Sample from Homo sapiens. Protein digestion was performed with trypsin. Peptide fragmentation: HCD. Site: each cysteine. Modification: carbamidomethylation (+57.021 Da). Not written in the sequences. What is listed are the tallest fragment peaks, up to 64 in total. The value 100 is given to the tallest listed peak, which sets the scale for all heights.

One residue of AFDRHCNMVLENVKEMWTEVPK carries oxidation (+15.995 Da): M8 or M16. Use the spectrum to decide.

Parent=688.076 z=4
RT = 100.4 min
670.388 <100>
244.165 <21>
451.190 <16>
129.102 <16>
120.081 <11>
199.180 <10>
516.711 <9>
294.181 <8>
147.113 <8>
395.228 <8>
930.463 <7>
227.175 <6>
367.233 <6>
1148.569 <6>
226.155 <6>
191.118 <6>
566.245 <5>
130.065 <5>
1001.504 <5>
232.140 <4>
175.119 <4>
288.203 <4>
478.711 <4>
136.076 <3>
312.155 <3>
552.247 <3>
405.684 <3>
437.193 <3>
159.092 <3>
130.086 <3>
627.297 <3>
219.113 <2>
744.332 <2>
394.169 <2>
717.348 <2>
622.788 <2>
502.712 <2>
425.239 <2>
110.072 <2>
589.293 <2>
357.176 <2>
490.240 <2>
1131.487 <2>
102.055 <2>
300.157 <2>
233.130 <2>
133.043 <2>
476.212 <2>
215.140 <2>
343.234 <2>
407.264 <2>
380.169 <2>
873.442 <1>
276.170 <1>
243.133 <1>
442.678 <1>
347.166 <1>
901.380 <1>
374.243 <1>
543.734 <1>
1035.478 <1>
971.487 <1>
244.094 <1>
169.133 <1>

The observation of b8^2 at 516.711, b9^2 at 566.245 and b12^2 at 744.332 is consistent with M16 and inconsistent with M8. The residue carrying it is M16: AFDRHCNMVLENVKEM[+15.9949]WTEVPK.

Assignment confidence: confident
Ion assignments: y1 +K = 147.113; y2 +P = 244.165; y3 +V = 343.234; y8 = 1035.478; b2 +AF = 219.113; b4 +DR = 490.240; b5 +H = 627.297; b6^2 +C = 394.169; b7 +N = 901.380; b7^2 = 451.190; b8^2 +M = 516.711; b9 +V = 1131.487; b9^2 = 566.245; b10^2 +L = 622.788; b12^2 +EN = 744.332; y1-H2O = 129.102; y1-NH3 = 130.086; y2-H2O = 226.155; y8-CH4SO = 971.487; b7-NH3^2 = 442.678; a2 = 191.118; int(LEN) = 357.176; E immonium = 102.055; H immonium = 110.072; F immonium = 120.081; C(cam) immonium = 133.043; W immonium = 159.092